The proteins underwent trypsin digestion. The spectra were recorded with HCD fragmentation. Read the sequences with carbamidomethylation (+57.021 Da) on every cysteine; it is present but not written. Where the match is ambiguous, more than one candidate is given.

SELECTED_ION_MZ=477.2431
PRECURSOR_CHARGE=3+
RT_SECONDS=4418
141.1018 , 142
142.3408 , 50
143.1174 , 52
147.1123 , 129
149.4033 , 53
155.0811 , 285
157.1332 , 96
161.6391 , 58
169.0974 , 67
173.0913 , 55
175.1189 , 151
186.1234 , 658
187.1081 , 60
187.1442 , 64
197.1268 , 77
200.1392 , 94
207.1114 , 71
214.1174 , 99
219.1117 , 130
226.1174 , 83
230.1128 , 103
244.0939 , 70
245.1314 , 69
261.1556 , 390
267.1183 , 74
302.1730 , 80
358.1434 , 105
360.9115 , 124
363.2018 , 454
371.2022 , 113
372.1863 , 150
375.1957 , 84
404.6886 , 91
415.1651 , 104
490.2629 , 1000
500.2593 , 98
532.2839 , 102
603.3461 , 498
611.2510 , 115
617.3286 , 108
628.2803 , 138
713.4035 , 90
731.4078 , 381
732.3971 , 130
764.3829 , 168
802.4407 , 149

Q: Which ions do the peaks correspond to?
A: y1+ 147.11, y2+ 261.16, y4+ 490.26, y5+ 603.35, y5++ 302.17, y7+ 731.41, y8+ 802.44, b2+ 214.12, b6+ 628.28, y3-H2O+ 371.20, y3-NH3+ 372.19, y7-H2O+ 713.40, b6-NH3+ 611.25, a2+ 186.12, internal GP 155.08, internal TQ 230.11, internal PME 358.14, internal GPME 415.17

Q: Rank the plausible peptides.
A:
1. NVGPMEAGALTQNK: 0.99

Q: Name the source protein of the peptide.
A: Uncharacterized protein (Bd2212, Q6ML11, Bdellovibrio bacteriovorus), residues 115 to 128.

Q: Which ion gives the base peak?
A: m/z 490.2629 is y4+: the last 4 residues (TQNK), charge 1+.

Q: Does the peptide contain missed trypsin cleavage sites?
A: No.

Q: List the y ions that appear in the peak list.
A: y1, y2, y4, y5, y7 and y8.